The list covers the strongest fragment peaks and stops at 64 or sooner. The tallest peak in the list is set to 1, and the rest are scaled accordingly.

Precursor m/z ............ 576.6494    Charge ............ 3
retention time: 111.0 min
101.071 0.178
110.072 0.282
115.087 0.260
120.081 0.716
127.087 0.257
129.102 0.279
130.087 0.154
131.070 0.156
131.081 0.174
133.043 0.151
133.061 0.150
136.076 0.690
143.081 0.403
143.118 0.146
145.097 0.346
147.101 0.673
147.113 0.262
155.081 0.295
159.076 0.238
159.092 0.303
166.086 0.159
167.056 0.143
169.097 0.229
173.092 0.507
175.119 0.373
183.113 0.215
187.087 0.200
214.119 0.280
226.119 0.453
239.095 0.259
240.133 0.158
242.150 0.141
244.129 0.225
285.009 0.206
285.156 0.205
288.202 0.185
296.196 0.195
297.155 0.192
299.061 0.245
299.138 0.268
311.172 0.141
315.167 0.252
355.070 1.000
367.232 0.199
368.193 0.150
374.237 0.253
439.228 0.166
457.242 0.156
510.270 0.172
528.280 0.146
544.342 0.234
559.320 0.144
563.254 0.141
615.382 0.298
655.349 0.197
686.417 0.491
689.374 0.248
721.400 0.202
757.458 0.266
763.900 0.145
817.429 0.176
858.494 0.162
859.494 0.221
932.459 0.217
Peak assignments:
147.113  y1 +K
374.237  y4 +GAV
544.342  y6 +AV
615.382  y7 +A
686.417  y8 +A
757.458  y9 +A
858.494  y10 +T
173.092  b2 +AT
244.129  b3 +A
315.167  b4 +A
457.242  b6 +AA
528.280  b7 +A
129.102  y1-H2O
130.087  y1-NH3
155.081  b2-H2O
226.119  b3-H2O
297.155  b4-H2O
368.193  b5-H2O
439.228  b6-H2O
510.270  b7-H2O
145.097  a2
214.119  internal-AAA
242.150  internal-AAV
285.156  internal-AAAA
Likeliest peptide: ATAAAAAAEAATAAAAVGAVK, almost certain, 99%
Molecular formula: C73H126N22O26; Calculated monoisotopic mass: 1726.9214 Da; Matched intensity: 36%; Bonds covered: 12 of 20; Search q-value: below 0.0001; Source protein: EF-hand domain-containing protein (CHLRE_07g314800v5, A0A2K3DIL5); Residues: 1270-1290; Observed mass: 1726.926 Da

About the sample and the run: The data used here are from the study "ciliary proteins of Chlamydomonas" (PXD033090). The sample material stems from Chlamydomonas reinhardtii. Conditions of this sample: strain: 21gr (CC-1690, mt+); genotype: wild type; material: cilia. Digestion: trypsin. Acquired on Q Exactive HF with HCD.